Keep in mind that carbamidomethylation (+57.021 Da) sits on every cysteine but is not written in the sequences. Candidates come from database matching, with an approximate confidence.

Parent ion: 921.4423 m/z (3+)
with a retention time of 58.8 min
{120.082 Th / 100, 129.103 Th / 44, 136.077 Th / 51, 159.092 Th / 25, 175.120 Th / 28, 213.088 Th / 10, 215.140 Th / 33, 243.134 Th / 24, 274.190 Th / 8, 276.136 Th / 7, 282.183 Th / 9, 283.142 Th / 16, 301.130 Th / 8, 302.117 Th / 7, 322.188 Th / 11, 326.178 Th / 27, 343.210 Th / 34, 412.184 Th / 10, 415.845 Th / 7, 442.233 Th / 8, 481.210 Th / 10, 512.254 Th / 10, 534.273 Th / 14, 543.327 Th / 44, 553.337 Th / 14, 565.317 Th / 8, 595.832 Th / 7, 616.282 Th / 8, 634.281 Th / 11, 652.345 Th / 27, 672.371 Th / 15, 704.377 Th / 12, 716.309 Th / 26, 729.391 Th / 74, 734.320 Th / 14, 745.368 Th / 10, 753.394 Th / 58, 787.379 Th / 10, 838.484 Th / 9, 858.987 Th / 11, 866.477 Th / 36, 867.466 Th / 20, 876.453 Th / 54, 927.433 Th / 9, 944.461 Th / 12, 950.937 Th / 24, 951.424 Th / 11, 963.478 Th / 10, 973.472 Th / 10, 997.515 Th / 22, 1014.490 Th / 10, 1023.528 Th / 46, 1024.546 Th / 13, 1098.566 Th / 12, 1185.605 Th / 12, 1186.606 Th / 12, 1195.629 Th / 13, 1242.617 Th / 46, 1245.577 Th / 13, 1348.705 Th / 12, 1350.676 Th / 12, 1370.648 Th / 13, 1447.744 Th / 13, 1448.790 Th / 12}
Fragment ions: y1 at 175.120; y2 at 274.190; y4 at 565.317; y5 at 652.345; y6 at 753.394; y7 at 866.477; y8 at 997.515; y9 at 1098.566; y10 at 1185.605; y11 at 1242.617; b8 at 734.320; b10 at 944.461; b12 at 1245.577; b5-17 at 412.184; b8-18 at 716.309; b10-17 at 927.433; internal-LT at 215.140; internal-FQ at 276.136; internal-WD at 302.117; internal-PLWD at 512.254; internal-PLWDFQ at 787.379; imm(F) at 120.082; imm(Y) at 136.077; imm(W) at 159.092; y10 M+1 at 1186.606
Sequences that fit:
  QGVGSSSMPLWDFQGSTMLTSQYVR: 0.99
Molecular formula: C120H184N32O39S2
Calculated monoisotopic mass: 2761.2840 Da
Intensity explained: 46%
Backbone bonds with an ion: 13 of 24
Protein match: Vesicular integral-membrane protein VIP36 (LMAN2, Q12907)
Location: 65-89
Protein's organism: Homo sapiens
Measured neutral mass: 2761.305 Da
Residues whose order the peaks leave open: Q1-M8, P9-L10, W11-D12, F13-Q14, Q22-Y23

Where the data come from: Species of origin: Homo sapiens. The fragments were produced by HCD.